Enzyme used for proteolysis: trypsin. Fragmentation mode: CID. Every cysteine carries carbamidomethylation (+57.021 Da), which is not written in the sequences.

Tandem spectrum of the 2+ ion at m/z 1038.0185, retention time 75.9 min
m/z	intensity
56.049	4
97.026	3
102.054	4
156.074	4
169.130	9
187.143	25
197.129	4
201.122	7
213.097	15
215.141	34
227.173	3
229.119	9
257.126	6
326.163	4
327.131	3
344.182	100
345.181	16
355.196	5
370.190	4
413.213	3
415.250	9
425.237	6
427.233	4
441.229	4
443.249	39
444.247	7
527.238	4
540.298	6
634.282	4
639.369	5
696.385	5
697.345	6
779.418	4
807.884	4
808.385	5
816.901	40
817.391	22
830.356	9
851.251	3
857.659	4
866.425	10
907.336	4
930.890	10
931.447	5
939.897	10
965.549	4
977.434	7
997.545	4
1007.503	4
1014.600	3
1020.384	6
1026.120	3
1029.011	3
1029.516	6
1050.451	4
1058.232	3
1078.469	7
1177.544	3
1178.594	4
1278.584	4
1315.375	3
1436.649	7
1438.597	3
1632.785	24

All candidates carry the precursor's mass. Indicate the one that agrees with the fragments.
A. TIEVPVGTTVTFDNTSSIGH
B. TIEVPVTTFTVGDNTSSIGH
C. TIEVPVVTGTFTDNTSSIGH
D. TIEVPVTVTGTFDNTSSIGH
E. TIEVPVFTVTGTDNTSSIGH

Option: A; peptide: TIEVPVGTTVTFDNTSSIGH.

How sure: confident, 99%
Matched peaks:
156.074	y1
213.097	y2
413.213	y4
830.356	y8
977.434	y9
1078.469	y10
1177.544	y11
1278.584	y12
1436.649	y14
1632.785	y16
816.901	y16^2
866.425	y17^2
215.141	b2
344.182	b3
443.249	b4
540.298	b5
639.369	b6
696.385	b7
997.545	b10
807.884	y16-H2O^2
808.385	y16-NH3^2
197.129	b2-H2O
326.163	b3-H2O
425.237	b4-H2O
779.418	b8-H2O
187.143	a2
415.250	a4
1029.011	parent-H2O^2
1029.516	parent-NH3^2
201.122	int. TV
229.119	int. EV
355.196	int. PVGT
102.054	imm(E)